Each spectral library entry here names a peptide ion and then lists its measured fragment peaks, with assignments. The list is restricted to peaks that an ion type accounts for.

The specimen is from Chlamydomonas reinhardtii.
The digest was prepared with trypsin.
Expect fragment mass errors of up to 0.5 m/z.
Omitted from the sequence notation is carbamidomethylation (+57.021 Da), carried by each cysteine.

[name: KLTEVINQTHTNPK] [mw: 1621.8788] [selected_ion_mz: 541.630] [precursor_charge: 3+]
Ion m/z	height	label
244.1	55	y2+
459.3	111	y4+
470.4	99	y8++
514.5	83	b9++
527.0	162	y9++
535.8	565	parent-H2O+++
571.4	103	b5+
576.4	166	y10++
596.4	128	y5+
641.0	166	y11++
684.5	109	b6+
690.6	158	b12++
691.6	999	y12++
697.4	126	y6+
698.4	62	y6+ M+1
739.2	268	b13++ or y13-H2O++
748.2	777	y13++
$$$$
ID confidence: near certain, 99%

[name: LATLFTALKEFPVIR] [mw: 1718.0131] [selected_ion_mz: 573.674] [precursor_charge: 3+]
Ion m/z	height	label
185.0	48	b2+
484.4	288	y4+
485.5	66	y4+ M+1
506.5	839	y13-H2O+++
530.2	147	y14-H2O+++
537.1	39	y9++
546.4	33	b5+
567.9	198	parent-H2O+++
587.6	127	y10++
609.5	142	b11-H2O++
618.6	101	b11++
661.1	435	y11++
717.7	161	y12++
760.6	71	y6+
768.2	999	y13++
794.8	202	y14-H2O++ or y14-NH3++
803.8	106	y14++
$$$$
ID confidence: near certain, 99%

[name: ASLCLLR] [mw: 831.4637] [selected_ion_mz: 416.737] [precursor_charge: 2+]
Ion m/z	height	label
159.1	141	b2+
175.1	89	y1+
254.2	190	b3-H2O+
288.2	141	y2+
337.8	999	y5++
381.2	311	y6++
401.4	181	y3+
407.7	638	parent-H2O++
545.3	65	b5+
561.4	499	y4+
562.3	157	y4+ M+1
658.3	61	b6+
674.4	359	y5+
675.4	141	y5+ M+1
$$$$
ID confidence: near certain, 99%

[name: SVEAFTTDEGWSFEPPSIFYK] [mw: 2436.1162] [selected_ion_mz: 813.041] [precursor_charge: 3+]
Ion m/z	height	label
426.4	373	y7++ or b8++
457.3	68	y3+
516.3	73	b5-H2O+
534.3	124	b5+
635.4	68	b6+
718.5	52	b7-H2O+
720.6	125	b13-H2O++ or y12-H2O++
754.6	70	y6+
794.0	186	b14++ or y13++
851.5	999	y7+
852.5	524	y7+ M+1
902.3	119	y15++
952.7	272	y16++
963.6	49	y8-NH3+
980.5	233	y8+
981.6	156	y8+ M+1
1026.3	101	y17++
1037.5	51	b10+
1127.6	82	y9+
1128.6	73	y9+ M+1
1214.7	55	y10+
1223.6	85	b11+
1310.6	52	b12+
$$$$
ID confidence: near certain, 99%

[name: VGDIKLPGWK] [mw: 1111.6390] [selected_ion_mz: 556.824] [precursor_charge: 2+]
Ion m/z	height	label
272.1	395	b3+
357.3	286	a4+
385.3	116	b4+
421.5	591	y7++
479.0	493	y8++
487.2	679	y4+
488.2	257	y4+ M+1
507.5	999	y9++
513.3	139	b5+
548.1	499	parent-H2O++
600.4	552	y5+
601.3	243	y5+ M+1
608.5	368	b6-H2O+
626.3	506	b6+
627.4	182	b6+ M+1
728.5	528	y6+
729.4	305	y6+ M+1
841.6	325	y7+
966.6	240	b9+
$$$$
ID confidence: near certain, 99%